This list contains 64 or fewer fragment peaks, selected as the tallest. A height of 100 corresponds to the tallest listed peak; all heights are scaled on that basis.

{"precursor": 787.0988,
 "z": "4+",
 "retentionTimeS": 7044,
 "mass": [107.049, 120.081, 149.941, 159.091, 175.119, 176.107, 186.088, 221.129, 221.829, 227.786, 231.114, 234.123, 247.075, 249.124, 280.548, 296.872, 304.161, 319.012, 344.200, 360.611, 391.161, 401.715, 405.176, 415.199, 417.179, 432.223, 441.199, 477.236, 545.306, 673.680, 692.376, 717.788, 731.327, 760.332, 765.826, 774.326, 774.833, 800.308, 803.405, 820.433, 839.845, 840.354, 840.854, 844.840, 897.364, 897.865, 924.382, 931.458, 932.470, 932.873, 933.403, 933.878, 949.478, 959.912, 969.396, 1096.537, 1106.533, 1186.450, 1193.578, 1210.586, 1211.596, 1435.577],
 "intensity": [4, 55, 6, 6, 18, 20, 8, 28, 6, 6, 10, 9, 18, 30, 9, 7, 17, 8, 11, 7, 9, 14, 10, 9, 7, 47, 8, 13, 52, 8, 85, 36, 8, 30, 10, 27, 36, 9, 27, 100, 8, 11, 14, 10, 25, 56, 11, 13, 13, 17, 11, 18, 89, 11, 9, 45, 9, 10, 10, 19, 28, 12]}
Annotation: 820.433 -> y6, 949.478 -> y7, 692.376 -> y5, 120.081 -> Imm-F, 545.306 -> y4, 432.223 -> y3, 1096.537 -> y8, 774.833 -> b13(2+) M+1, 717.788 -> b12(2+), 249.124 -> b2, 221.129 -> a2, 774.326 -> b13(2+), 803.405 -> y6-17, 897.364 -> b15(2+), 1210.586 -> y9, 175.119 -> y1, 247.075 -> int MD, 932.873 -> b16(2+), 304.161 -> y2, 401.715 -> y6-18(2+), 840.854 -> b14(2+) M+2, 477.236 -> b4, 932.470 -> y7-18 M+1, 931.458 -> y7-18, 840.354 -> b14(2+) M+1, 344.200 -> b3-18, 405.176 -> int FEQ, 231.114 -> b2-18, 800.308 -> b6, 415.199 -> y3-17, 391.161 -> int NFE, 839.845 -> b14(2+), 441.199 -> int PVED, 186.088 -> int AN, 417.179 -> int DGIM
Likeliest peptide: FTLDC[Cysteinyl]THPVEDGIMDAANFEQFLQER - 80%
Observed mass: 3144.366 Da

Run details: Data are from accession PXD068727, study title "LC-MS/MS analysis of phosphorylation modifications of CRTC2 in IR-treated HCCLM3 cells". Species: Homo sapiens. Sample conditions: strain: HCCLM3; material: cells; treatment: ionizing irradiation; extract: CRTC2 pull-down, tryptic digest. Proteolysis: trypsin. Acquisition details: instrument Orbitrap Eclipse, fragmentation HCD.